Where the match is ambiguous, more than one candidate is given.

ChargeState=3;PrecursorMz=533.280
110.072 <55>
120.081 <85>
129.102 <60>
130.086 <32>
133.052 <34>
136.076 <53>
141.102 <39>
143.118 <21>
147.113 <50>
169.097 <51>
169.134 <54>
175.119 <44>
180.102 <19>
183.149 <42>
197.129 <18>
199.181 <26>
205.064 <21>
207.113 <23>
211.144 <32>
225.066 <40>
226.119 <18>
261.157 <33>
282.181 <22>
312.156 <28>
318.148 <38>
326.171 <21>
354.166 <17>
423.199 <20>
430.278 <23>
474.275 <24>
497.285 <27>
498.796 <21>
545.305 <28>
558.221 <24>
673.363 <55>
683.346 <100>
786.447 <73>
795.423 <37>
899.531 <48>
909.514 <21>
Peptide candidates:
#1 EEIM(+15.99)GLLIGEVHNK 0.90
Elemental formula: C69H116N18O23S; Intensity explained: 32%; Bond coverage: 5 of 13; Taxon: Spodoptera frugiperda; Precursor neutral mass: 1596.818 Da; Stretches of unproven order: E1-L6, G9-E10, V11-H12
Fragment annotation:
110.072 <55> Imm-H
120.081 <85> ?
129.102 <60> y1-H2O
130.086 <32> y1-NH3
133.052 <34> ?
136.076 <53> ?
141.102 <39> ?
143.118 <21> ?
147.113 <50> y1
169.097 <51> ?
169.134 <54> ?
175.119 <44> ?
180.102 <19> ?
183.149 <42> ?
197.129 <18> ?
199.181 <26> ?
205.064 <21> ?
207.113 <23> ?
211.144 <32> ?
225.066 <40> ?
226.119 <18> ?
261.157 <33> y2
282.181 <22> ?
312.156 <28> ?
318.148 <38> internal IM(+15.99)G
326.171 <21> ?
354.166 <17> b3-H2O
423.199 <20> internal GEVH
430.278 <23> ?
474.275 <24> ?
497.285 <27> y4
498.796 <21> ?
545.305 <28> ?
558.221 <24> b5-H2O
673.363 <55> ?
683.346 <100> y6
786.447 <73> ?
795.423 <37> ?
899.531 <48> ?
909.514 <21> y8

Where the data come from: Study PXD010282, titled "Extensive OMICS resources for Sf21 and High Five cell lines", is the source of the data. Species in the dataset: Spodoptera frugiperda and Trichoplusia ni. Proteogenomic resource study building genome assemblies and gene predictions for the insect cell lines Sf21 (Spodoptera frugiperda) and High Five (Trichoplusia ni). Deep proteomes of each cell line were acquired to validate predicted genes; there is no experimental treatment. Conditions of this sample: strain: Sf21; material: cells; extract: tryptic peptides, high pH reversed-phase prefractionated; method: MaxQuant Andromeda peak list, HCD FTMS. Peptides were produced with trypsin as the protease. Fragments with a clear isotope pattern were recalculated as singly charged ions.